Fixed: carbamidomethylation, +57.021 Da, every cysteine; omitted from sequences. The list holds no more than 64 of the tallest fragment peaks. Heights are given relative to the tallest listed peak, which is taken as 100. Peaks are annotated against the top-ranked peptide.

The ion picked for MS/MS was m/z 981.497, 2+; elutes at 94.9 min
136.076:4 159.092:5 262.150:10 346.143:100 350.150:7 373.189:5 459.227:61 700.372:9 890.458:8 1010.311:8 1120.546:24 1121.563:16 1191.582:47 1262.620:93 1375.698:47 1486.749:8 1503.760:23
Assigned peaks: 262.150 is y2, 890.458 is y7, 1120.546 is y9, 1191.582 is y10, 1262.620 is y11, 1375.698 is y12, 1503.760 is y13, 346.143 is b3, 459.227 is b4, 700.372 is b6, 1486.749 is y13-NH3, 373.189 is int MLQ
Best candidate: [+27.9949]-SVMLQIAATELEKEESR
Chance of being right: 85%
Modifications: formylation on the N-terminus | Formula: C82H140N22O31S | Calculated mass: 1960.9776 Da | Explained intensity: 92% | Cleavages seen: 8 of 16 | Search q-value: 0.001 | Neutral mass: 1960.979 Da

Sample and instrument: In terms of species, the sample is from Mus musculus. Experimental condition: material: soleus muscle fiber sarcoplasm, laser-microdissected; extract: tryptic digest. The digest was prepared with trypsin. MS/MS acquired on Q Exactive.